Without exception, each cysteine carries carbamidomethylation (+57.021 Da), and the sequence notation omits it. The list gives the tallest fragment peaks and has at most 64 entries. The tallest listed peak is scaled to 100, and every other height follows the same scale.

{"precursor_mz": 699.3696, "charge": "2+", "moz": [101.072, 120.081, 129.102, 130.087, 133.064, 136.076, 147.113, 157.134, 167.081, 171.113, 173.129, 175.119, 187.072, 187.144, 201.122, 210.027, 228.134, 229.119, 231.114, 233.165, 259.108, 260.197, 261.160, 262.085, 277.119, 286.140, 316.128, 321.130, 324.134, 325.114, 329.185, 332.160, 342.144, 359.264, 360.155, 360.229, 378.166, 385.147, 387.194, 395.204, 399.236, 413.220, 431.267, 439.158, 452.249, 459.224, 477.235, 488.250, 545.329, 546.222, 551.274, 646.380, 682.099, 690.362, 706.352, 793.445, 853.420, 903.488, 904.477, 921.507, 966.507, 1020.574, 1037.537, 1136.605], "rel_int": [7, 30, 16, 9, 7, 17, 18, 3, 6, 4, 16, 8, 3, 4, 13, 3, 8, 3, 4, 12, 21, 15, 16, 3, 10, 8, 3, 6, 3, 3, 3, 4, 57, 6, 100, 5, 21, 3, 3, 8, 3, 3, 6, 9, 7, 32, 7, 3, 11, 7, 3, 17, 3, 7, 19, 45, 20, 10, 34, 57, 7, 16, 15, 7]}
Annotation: 147.113 (y1); 260.197 (y2); 359.264 (y3); 545.329 (y5); 646.380 (y6); 793.445 (y7); 921.507 (y8); 1020.574 (y9); 277.119 (b2); 378.166 (b3); 477.235 (b4); 129.102 (y1-H2O); 130.087 (y1-NH3); 903.488 (y8-H2O); 904.477 (y8-NH3); 452.249 (y8-H2O 2+); 259.108 (b2-H2O); 360.155 (b3-H2O); 459.224 (b4-H2O); 690.362 (prec-H2O 2+); 173.129 (internal TV-CO); 187.072 (internal GE); 201.122 (internal TV); 228.134 (internal VQ); 229.119 (internal EV); 286.140 (internal GEV); 329.185 (internal TVQ); 101.072 (immonium Q); 120.081 (immonium F)
Proposed peptide: [Formyl]-FTTVQFTGEVLK 0.85 / something else 0.15
Chemical formula: C65H100N14O20; Share of listed intensity explained: 66%; Bonds covered: 9 of 11; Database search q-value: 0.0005; Precursor neutral mass: 1396.725 Da; Residues the ladder does not order: F1-T2, G8-E9

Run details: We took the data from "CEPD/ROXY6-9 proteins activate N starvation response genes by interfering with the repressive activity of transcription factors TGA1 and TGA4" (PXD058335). Species: Arabidopsis thaliana. The sample: strain: Col-0; material: root; treatment: biotin 150 µM, 1 h; extract: streptavidin pull-down of biotinylated proteins. Cleaved with trypsin. Run on Q Exactive HF. Fragment peaks have been charge-reduced to 1+ wherever their charge could be determined.